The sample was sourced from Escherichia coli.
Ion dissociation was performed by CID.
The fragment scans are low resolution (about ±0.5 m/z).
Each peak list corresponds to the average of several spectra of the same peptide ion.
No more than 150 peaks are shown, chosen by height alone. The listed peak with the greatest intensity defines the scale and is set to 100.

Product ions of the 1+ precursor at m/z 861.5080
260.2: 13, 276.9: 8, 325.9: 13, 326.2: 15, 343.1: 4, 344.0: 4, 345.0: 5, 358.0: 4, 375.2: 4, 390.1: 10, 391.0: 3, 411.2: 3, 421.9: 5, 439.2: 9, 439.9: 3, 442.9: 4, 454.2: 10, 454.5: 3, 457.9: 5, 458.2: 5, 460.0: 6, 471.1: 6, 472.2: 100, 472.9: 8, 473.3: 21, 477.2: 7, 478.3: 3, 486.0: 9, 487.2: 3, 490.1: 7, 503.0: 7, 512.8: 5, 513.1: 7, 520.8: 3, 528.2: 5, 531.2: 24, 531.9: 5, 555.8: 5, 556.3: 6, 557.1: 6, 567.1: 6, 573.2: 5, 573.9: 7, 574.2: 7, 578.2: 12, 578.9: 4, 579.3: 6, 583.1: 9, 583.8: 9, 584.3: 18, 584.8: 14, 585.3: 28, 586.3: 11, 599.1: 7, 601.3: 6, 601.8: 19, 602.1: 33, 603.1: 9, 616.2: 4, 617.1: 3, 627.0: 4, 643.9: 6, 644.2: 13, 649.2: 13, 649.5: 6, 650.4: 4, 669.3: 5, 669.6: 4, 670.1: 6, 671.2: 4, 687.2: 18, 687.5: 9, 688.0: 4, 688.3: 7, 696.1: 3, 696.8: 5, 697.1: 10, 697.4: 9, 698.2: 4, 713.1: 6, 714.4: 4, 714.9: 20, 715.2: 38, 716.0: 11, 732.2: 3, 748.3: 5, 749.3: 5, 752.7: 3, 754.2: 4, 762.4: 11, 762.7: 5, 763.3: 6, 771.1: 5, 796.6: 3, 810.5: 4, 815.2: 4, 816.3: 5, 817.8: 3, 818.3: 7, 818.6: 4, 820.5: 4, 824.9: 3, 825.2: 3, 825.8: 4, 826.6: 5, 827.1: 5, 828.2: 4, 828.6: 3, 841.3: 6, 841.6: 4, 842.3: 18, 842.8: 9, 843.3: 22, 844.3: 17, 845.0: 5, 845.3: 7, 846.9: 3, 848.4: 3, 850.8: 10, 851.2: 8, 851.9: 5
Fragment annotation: 260.2 = y2 +IK, 472.2 = y4 +PD, 585.3 = y5 +L, 390.1 = b3 +LYL, 602.1 = b5 +PD, 715.2 = b6 +I, 454.2 = y4-H2O, 584.3 = b5-H2O, 697.4 = b6-H2O, 391.0 = b3 M+1, 586.3 = y5 M+1, 603.1 = b5 M+1
Interpretation: LYLPDIK - near certain, 99%
Modified residues: none; Monoisotopic mass: 860.5008 Da; Cleavages seen: 4 of 6; From protein: DNA polymerase I (polA, P00582); Position in protein: 823-829